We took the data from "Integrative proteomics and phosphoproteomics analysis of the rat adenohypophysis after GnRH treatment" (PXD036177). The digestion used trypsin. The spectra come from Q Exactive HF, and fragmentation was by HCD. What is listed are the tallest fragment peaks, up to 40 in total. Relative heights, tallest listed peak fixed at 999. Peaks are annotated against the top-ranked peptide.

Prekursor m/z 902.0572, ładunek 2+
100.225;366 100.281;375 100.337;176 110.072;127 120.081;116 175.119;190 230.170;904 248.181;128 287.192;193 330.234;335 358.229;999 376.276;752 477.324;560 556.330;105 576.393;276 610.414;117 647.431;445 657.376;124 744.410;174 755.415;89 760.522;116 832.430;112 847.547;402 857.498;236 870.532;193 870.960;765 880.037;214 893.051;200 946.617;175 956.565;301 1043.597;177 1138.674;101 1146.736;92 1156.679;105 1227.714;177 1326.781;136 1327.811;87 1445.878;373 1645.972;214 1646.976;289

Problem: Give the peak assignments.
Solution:
y1+ 376.276
y2+ 477.324
y3+ 576.393
y4+ 647.431
y5+ 760.522
y6+ 847.547
y7+ 946.617
y9+ 1146.736
y12+ 1445.878
b1+ 287.192
b2+ 358.229
b4+ 556.330
b5+ 657.376
b6+ 744.410
b7+ 857.498
b8+ 956.565
b9+ 1043.597
b10+ 1156.679
b11+ 1227.714
b12+ 1326.781
b10-H2O+ 1138.674
a2+ 330.234
precursor-H2O++ 893.051
cleaved tag 230.170

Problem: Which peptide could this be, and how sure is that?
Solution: (tmt)-GAPTTSLVSIAVTK(tmt)
Probability correct: 99%

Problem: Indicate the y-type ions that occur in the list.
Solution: y1, y2, y3, y4, y5, y6, y7, y9 and y12.

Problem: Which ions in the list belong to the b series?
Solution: b1, b2, b4, b5, b6, b7, b8, b9, b10, b11 and b12.

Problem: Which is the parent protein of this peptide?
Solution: Alpha-aminoadipic semialdehyde dehydrogenase (Aldh7a1, Q64057), residues 219 to 232.

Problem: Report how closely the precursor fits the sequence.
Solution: theoretical_mz=902.0532; error=+4.4 ppm.